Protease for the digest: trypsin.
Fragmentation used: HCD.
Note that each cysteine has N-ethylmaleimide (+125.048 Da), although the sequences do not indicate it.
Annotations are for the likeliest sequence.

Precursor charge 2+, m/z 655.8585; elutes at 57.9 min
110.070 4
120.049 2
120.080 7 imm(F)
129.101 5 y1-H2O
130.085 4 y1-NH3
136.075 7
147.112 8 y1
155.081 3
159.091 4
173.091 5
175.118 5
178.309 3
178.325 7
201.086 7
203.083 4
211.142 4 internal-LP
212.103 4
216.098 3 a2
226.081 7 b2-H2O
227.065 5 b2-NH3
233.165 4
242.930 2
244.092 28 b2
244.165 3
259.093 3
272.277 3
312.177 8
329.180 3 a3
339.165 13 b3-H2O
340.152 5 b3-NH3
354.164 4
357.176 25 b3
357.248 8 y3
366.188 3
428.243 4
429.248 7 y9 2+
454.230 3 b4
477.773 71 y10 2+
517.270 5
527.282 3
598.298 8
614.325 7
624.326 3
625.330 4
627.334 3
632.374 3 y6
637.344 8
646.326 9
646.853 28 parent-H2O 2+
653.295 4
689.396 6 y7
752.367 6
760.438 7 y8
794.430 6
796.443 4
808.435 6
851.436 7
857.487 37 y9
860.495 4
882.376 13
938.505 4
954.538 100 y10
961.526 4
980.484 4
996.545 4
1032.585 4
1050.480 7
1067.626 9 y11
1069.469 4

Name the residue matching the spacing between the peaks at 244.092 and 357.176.
Here the gap is 113.084, a match for leucine or isoleucine (L/I) with its residue mass of 113.084.

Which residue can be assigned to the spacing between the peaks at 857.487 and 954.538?
The distance between the peaks is 97.051, which fits the residue mass of proline (P), 97.053.

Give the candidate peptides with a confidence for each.
QDLPPAGGFAPIK
Posterior probability: 0.99

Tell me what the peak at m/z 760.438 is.
m/z 760.438 is y8: the last 8 residues (AGGFAPIK), charge 1+.

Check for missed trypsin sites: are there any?
No missed sites.

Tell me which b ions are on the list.
b2, b3 and b4.